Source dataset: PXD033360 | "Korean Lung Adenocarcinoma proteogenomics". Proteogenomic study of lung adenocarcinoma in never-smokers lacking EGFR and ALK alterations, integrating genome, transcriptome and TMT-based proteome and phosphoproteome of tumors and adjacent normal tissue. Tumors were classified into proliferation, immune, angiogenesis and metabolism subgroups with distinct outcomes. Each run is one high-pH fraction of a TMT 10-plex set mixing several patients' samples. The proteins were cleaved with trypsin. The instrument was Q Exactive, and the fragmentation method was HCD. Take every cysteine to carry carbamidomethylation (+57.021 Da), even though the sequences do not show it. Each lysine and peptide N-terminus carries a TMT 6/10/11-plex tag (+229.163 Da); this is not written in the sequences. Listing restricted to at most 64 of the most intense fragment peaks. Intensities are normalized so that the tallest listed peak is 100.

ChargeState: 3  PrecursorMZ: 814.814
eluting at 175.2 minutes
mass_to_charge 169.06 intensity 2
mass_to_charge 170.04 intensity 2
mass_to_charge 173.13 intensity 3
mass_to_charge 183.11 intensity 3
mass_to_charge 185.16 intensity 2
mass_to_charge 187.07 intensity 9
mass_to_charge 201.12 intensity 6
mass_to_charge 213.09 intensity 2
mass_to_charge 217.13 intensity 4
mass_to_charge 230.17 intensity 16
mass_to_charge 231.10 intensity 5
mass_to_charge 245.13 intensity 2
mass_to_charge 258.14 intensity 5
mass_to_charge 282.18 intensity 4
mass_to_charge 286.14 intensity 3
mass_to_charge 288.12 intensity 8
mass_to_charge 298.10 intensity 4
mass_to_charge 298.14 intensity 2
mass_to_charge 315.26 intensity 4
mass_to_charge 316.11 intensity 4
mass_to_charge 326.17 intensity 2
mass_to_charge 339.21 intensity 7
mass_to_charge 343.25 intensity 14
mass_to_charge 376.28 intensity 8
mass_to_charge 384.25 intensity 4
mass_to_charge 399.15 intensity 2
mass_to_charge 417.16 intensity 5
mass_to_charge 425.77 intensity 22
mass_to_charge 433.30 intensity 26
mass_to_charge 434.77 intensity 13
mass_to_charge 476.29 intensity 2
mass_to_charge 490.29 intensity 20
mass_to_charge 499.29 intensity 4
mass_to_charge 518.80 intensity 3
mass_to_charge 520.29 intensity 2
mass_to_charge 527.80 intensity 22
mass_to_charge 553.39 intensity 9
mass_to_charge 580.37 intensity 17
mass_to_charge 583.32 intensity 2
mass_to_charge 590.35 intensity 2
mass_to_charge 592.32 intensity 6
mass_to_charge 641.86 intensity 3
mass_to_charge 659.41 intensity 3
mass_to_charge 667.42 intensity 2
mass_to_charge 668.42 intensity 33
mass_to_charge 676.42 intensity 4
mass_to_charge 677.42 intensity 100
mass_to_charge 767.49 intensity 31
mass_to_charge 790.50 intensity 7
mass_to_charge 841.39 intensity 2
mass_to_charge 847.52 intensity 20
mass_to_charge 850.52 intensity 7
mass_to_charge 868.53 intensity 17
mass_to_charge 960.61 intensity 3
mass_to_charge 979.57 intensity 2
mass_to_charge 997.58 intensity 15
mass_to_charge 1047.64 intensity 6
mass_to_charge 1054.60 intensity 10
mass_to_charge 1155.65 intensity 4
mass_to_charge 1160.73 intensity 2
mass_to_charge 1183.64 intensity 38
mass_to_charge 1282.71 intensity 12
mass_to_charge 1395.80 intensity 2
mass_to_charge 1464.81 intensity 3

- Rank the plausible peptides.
  LPIDVTEGEVISLGLPFGK
Posterior probability: 99%

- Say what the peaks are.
  169.06	int EG-H2O
173.13	int VT-CO
183.11	int VT-H2O
187.07	int EG
201.12	int VT
213.09	int TE-H2O
217.13	int PF-CO
230.17	cleaved tag
231.10	int TE
245.13	int PF
258.14	int SLG
286.14	int GEV
288.12	int TEG
298.10	int EGE-H2O
315.26	a(1)
316.11	int EGE
326.17	int PID
339.21	y(4) 2+
343.25	b(1)
376.28	y(1)
417.16	int TEGE
433.30	y(2)
553.39	b(3)
580.37	y(3)
659.41	y(4)-H2O
668.42	b(4)
677.42	y(4)
767.49	b(5)
790.50	y(5)
847.52	y(6)
850.52	b(6)-H2O
868.53	b(6)
960.61	y(7)
979.57	b(7)-H2O
997.58	b(7)
1047.64	y(8)
1054.60	b(8)
1155.65	a(9)
1160.73	y(9)
1183.64	b(9)
1282.71	b(10)
1395.80	b(11)
1464.81	b(12)-H2O

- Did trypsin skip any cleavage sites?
  The peptide contains none.

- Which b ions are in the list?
  b1, b3, b4, b5, b6, b7, b8, b9, b10 and b11.